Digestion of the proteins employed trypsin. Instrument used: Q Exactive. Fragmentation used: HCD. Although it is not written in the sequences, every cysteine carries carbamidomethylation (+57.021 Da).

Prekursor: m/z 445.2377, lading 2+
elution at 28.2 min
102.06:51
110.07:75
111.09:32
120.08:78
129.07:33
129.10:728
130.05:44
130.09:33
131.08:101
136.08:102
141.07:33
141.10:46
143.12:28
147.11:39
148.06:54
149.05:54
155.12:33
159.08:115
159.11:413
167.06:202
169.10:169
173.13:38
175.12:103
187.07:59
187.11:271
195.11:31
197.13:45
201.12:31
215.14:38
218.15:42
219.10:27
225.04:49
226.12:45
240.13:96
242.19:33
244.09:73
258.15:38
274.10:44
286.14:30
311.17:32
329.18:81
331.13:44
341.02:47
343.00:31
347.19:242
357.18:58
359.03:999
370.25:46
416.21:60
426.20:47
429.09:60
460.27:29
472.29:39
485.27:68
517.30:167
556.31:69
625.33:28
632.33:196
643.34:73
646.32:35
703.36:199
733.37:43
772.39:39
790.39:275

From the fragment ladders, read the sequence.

The precursor sits at m/z 445.2377 with charge 2+, so the neutral mass is 888.461 Da.

y ions in order from the C-terminus, measured from water plus a proton (19.018):
y1 148.06: +129.04 = E
y2 219.10: +71.04 = A
y3 347.19: +128.09 = K
y4 460.27: +113.08 = L/I
y5 517.30: +57.03 = G
y6 632.33: +115.03 = D
y7 703.36: +71.03 = A
y8 790.39: +87.03 = S
From the last y ion to the whole peptide (MH+): 99.08 = V

The b series is read from the N-terminus and starts from a proton (1.007):
b2 187.11: +186.10 = a gap that fits S + V (order open)
b3 258.15: +71.04 = A

The spectrum matches VSADGLKAE, whose calculated mass is 888.455 Da. The ladders do not distinguish L from I.

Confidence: near certain, 99%
Fragment annotation:
- 148.06: y1
- 219.10: y2
- 347.19: y3
- 460.27: y4
- 517.30: y5
- 632.33: y6
- 703.36: y7
- 790.39: y8
- 187.11: b2
- 258.15: b3
- 130.05: y1-18
- 329.18: y3-18
- 772.39: y8-18
- 169.10: b2-18
- 240.13: b3-18
- 159.11: a2
- 244.09: int ADG
- 274.10: int SAD
- 286.14: int DGL
- 331.13: int SADG
- 357.18: int ADGL
- 370.25: int GLKA
- 102.06: Imm-E